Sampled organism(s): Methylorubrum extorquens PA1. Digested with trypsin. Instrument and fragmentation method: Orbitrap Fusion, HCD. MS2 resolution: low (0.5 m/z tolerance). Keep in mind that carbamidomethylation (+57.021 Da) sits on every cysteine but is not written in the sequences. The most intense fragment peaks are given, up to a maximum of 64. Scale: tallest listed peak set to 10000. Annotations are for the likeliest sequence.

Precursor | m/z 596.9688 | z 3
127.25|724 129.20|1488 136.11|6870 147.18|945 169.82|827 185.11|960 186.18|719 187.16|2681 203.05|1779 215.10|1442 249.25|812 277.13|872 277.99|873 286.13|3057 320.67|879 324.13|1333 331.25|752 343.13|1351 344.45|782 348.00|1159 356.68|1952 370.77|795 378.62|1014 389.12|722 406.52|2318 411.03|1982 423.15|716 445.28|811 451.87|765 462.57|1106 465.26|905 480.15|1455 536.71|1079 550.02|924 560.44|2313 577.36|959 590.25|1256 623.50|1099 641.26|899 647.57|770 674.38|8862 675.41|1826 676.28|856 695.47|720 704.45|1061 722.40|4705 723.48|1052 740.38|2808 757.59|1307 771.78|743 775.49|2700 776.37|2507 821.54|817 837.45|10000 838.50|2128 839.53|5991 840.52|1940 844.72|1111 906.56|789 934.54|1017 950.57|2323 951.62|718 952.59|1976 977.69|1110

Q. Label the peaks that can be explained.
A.
ion	m/z
y1 +K	147.18
y3 +LA	331.25
y4 +N	445.28
y5 +D	560.44
y6 +N	674.38
y7 +Y	837.45
y8 +I	950.57
y14^2+	844.72
b5	641.26
b6 +V	740.38
b6^2+	370.77
b7 +V	839.53
b8 +I	952.59
y1-H2O	129.20
b6-H2O	722.40
b8-H2O	934.54
a3	389.12
Imm-Y	136.11
y6 13C	675.41
b6-H2O 13C	723.48
y7 13C	838.50
b7 13C	840.52
y8 13C	951.62

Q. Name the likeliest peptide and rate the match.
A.
1. TEWHSVVIYNDNLAK - 0.99

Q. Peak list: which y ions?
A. y1, y3, y4, y5, y6, y7, y8 and y14.

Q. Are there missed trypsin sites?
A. No.

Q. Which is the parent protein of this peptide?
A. Single-stranded DNA-binding protein (ssb, A0A2N9AS97), residues 52 to 66 (other genes whose proteins hold it: 1).